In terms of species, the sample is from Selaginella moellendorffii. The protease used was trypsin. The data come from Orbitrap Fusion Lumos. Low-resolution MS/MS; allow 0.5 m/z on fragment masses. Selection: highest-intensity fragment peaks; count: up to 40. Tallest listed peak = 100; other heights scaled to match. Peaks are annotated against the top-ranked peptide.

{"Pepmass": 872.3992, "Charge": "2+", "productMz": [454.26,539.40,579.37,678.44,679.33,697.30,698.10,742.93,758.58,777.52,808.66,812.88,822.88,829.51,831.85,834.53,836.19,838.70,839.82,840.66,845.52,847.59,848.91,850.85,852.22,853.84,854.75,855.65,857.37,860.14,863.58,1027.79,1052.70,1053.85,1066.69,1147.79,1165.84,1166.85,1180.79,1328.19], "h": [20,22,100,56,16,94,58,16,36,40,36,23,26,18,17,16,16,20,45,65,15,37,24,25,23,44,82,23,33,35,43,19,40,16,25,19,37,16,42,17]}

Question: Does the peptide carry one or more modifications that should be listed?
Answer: Yes. What should be reported: oxidation on M7.

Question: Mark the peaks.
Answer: 579.37 y5 | 678.44 y6 +V | 777.52 y7 +V | 1052.70 y9 +M[Oxidation]Q | 1180.79 y10 +Q | 758.58 y13²⁺ +STF | 1066.69 b9 | 1165.84 b10 +V | 1147.79 b10-H2O | 863.58 precursor-H2O²⁺ | 679.33 y6 M+1 | 1053.85 y9 M+1 | 1166.85 b10 M+1

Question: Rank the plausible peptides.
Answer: LDSTFQM[Oxidation]QVVSSDDR (prob. 99%)

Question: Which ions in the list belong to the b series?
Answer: b9 and b10.

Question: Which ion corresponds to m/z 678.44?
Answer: m/z 678.44 is assigned as y6, that is, the last 6 residues (VSSDDR), charge 1+.

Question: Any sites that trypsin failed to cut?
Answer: Missed cleavages: none.